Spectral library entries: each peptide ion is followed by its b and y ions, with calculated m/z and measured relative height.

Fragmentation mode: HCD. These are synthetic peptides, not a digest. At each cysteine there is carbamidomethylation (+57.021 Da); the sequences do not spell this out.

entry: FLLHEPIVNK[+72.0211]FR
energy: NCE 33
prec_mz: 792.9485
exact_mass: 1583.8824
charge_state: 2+
moz: [175.119, 261.160, 511.303, 606.330, 636.346, 640.345, 662.872, 735.415, 848.499, 945.552, 1074.594, 1211.653, 1324.737]
abundance: [8.3, 13.8, 8.5, 6.1, 2.1, 11.5, 2.1, 3.1, 2.7, 100.0, 33.2, 13.7, 3.9]
ann: ["y1", "b2", "b4", "y9++", "y4", "b5", "y10++", "y5", "y6", "y7", "y8", "y9", "y10"]

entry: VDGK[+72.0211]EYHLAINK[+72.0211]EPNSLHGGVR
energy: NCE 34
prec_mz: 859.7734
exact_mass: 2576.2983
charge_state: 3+
moz: [175.119, 215.103, 263.148, 272.124, 274.187, 319.690, 331.209, 363.206, 388.230, 420.228, 451.206, 468.754, 472.240, 507.748, 525.289, 543.267, 601.283, 638.373, 656.830, 690.355, 725.405, 756.888, 764.346, 821.410, 838.958, 839.448, 901.405, 907.487, 936.501, 989.019, 1014.489, 1053.540, 1065.544, 1085.526, 1182.109, 1198.610, 1239.622, 1265.660, 1312.653, 1379.703, 1512.769, 1563.824, 1641.812, 1676.908]
abundance: [10.4, 3.9, 5.4, 1.2, 0.5, 1.3, 2.4, 1.5, 15.9, 2.4, 0.6, 21.9, 2.5, 1.1, 15.3, 3.4, 1.4, 5.5, 0.9, 0.9, 11.2, 5.1, 1.3, 0.9, 0.8, 10.1, 9.0, 1.8, 100.0, 1.1, 12.3, 6.5, 12.3, 18.0, 1.9, 9.0, 1.2, 4.9, 12.0, 6.0, 2.6, 3.4, 5.1, 0.9]
ann: ["y1", "b2", "y5++", "b3", "y2", "y6++", "y3", "y7++", "y4", "y8++", "b7++", "y9++", "b4", "b8++", "y5", "b9++", "b5", "y6", "b11++", "y12++", "y7", "b12++", "b6", "b13++", "y15++", "y8", "b7", "y16++", "y9", "y17++", "b8", "y18++", "y10", "b9", "y20++", "b10", "y21++", "y11", "b11", "y12", "b12", "y14", "b13", "y15"]

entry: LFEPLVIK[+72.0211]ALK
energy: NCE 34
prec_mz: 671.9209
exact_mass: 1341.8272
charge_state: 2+
moz: [147.113, 260.197, 261.160, 331.234, 390.202, 477.323, 531.350, 644.434, 743.503, 856.587, 953.639, 1082.682]
abundance: [19.4, 9.9, 72.1, 12.2, 6.1, 19.1, 40.8, 46.0, 36.2, 21.8, 100.0, 24.4]
ann: ["y1", "y2", "b2", "y3", "b3", "y8++", "y4", "y5", "y6", "y7", "y8", "y9"]

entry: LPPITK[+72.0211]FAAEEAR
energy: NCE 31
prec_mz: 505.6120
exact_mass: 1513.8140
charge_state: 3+
moz: [175.119, 211.144, 246.156, 288.143, 308.197, 361.726, 375.199, 497.254, 504.241, 522.329, 575.278, 646.315, 652.846, 701.372, 722.445, 793.384, 869.513, 940.550, 993.500, 1011.587, 1094.548, 1140.630, 1207.632]
abundance: [53.0, 29.5, 44.8, 6.8, 11.6, 6.0, 32.7, 10.1, 50.6, 12.5, 100.0, 73.7, 2.5, 2.4, 41.9, 26.5, 11.2, 6.2, 3.0, 1.7, 6.0, 0.4, 0.6]
ann: ["y1", "b2", "y2", "y5++", "b3", "b6++", "y3", "y8++", "y4", "b5", "y5", "y6", "y11++", "y12++", "b6", "y7", "b7", "b8", "y8", "b9", "y9", "b10", "y10"]

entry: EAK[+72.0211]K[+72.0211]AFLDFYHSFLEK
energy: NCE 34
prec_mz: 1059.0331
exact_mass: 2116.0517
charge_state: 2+
moz: [147.113, 276.155, 389.239, 401.203, 536.308, 623.340, 672.356, 760.399, 923.462, 1070.531, 1185.557, 1298.642, 1445.710, 1516.747, 1716.863]
abundance: [23.9, 14.1, 12.1, 100.0, 18.0, 31.1, 11.0, 39.7, 18.7, 21.5, 36.2, 34.8, 43.2, 45.9, 19.8]
ann: ["y1", "y2", "y3", "b3", "y4", "y5", "b5", "y6", "y7", "y8", "y9", "y10", "y11", "y12", "y13"]

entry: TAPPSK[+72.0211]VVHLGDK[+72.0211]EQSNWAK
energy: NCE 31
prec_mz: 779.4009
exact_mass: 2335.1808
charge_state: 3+
moz: [147.113, 173.092, 218.150, 270.145, 367.198, 404.229, 518.272, 531.764, 605.304, 654.346, 674.331, 733.363, 742.860, 792.394, 802.420, 862.405, 909.965, 941.987, 985.503, 1034.029, 1062.521, 1082.555, 1159.647, 1234.570, 1274.674, 1347.654]
abundance: [66.9, 49.5, 54.1, 2.2, 1.3, 20.6, 19.1, 8.6, 37.2, 6.4, 21.0, 17.6, 13.8, 4.9, 17.6, 23.1, 7.1, 23.1, 11.9, 100.0, 12.1, 80.3, 1.4, 41.2, 0.9, 8.8]
ann: ["y1", "b2", "y2", "b3", "b4", "y3", "y4", "y8++", "y5", "b6", "y11++", "y6", "y12++", "y13++", "b14++", "y7", "b16++", "y15++", "y16++", "y17++", "y8", "y18++", "b11", "y10", "b12", "y11"]

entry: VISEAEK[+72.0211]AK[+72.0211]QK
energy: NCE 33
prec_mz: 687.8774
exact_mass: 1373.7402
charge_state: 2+
moz: [147.113, 213.160, 275.171, 300.192, 429.234, 473.764, 475.287, 500.271, 546.325, 746.441, 829.430, 875.483, 946.520, 1075.563, 1162.595, 1275.679]
abundance: [11.8, 26.6, 5.5, 6.2, 2.4, 4.6, 22.4, 1.7, 21.2, 21.0, 1.1, 21.2, 37.4, 13.2, 100.0, 3.6]
ann: ["y1", "b2", "y2", "b3", "b4", "y7++", "y3", "b5", "y4", "y5", "b7", "y6", "y7", "y8", "y9", "y10"]

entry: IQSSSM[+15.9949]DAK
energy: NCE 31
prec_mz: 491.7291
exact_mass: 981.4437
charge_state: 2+
moz: [147.113, 218.150, 242.150, 284.126, 327.642, 329.182, 333.177, 371.158, 435.187, 480.212, 503.246, 567.244, 650.281, 654.276, 741.308, 765.308, 869.367]
abundance: [7.9, 14.5, 40.5, 0.7, 2.4, 3.1, 8.7, 0.9, 3.3, 4.4, 3.1, 5.4, 1.9, 20.0, 100.0, 1.9, 9.0]
ann: ["y1", "y2", "b2", "y5++", "y6++", "b3", "y3", "y7++", "y8++", "y4", "b5", "y5", "b6", "y6", "y7", "b7", "y8"]

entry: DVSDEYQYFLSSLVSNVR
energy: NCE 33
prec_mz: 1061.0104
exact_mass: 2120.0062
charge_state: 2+
moz: [175.119, 215.103, 274.187, 475.262, 546.204, 574.331, 687.415, 774.447, 861.479, 974.563, 1121.631, 1284.695, 1412.753, 1575.817]
abundance: [95.4, 20.9, 25.1, 50.1, 22.2, 32.4, 31.5, 30.8, 100.0, 59.2, 88.5, 91.7, 50.2, 27.2]
ann: ["y1", "b2", "y2", "y4", "b5", "y5", "y6", "y7", "y8", "y9", "y10", "y11", "y12", "y13"]

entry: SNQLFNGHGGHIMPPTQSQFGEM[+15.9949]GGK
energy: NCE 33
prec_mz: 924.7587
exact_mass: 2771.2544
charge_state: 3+
moz: [147.113, 202.082, 204.134, 261.156, 330.141, 443.225, 690.317, 741.324, 1282.573, 1379.626]
abundance: [12.8, 21.1, 12.3, 20.3, 50.9, 22.7, 100.0, 15.6, 30.9, 52.3]
ann: ["y1", "b2", "y2", "y3", "b3", "b4", "y13++", "y7", "y12", "y13"]

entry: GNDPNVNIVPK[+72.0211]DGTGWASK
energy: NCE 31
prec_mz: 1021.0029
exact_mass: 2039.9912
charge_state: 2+
moz: [147.113, 172.072, 234.145, 287.099, 305.182, 384.151, 498.194, 511.251, 548.283, 597.263, 609.312, 610.817, 706.352, 711.306, 747.365, 772.409, 821.379, 824.390, 877.957, 923.458, 992.492, 1020.511, 1021.495, 1118.548, 1217.616, 1330.700, 1444.743, 1543.812]
abundance: [1.3, 0.2, 0.5, 0.2, 0.5, 0.1, 0.9, 0.3, 1.2, 1.8, 0.1, 0.8, 1.3, 0.4, 0.3, 0.3, 1.7, 0.7, 0.2, 1.4, 0.1, 6.6, 100.0, 7.9, 1.1, 0.9, 0.9, 0.1]
ann: ["y1", "b2", "y2", "b3", "y3", "b4", "b5", "y9++", "y5", "b6", "y11++", "b11++", "y7", "b7", "b14++", "y14++", "y8", "b8", "y16++", "b9", "y18++", "b10", "y9", "y10", "y11", "y12", "y13", "y14"]

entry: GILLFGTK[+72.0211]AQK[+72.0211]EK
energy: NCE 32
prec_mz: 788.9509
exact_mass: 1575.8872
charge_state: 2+
moz: [147.113, 171.113, 276.155, 284.197, 397.281, 476.271, 488.769, 544.349, 590.814, 601.371, 604.330, 647.356, 675.367, 875.483, 976.531, 1033.552, 1101.630, 1180.621, 1293.705, 1406.789]
abundance: [12.8, 51.8, 9.9, 100.0, 10.4, 11.7, 3.7, 7.6, 9.8, 3.5, 14.1, 3.9, 25.0, 9.7, 12.7, 62.5, 0.8, 57.9, 11.4, 1.8]
ann: ["y1", "b2", "y2", "b3", "b4", "y3", "y7++", "b5", "y9++", "b6", "y4", "y10++", "y5", "y6", "y7", "y8", "b10", "y9", "y10", "y11"]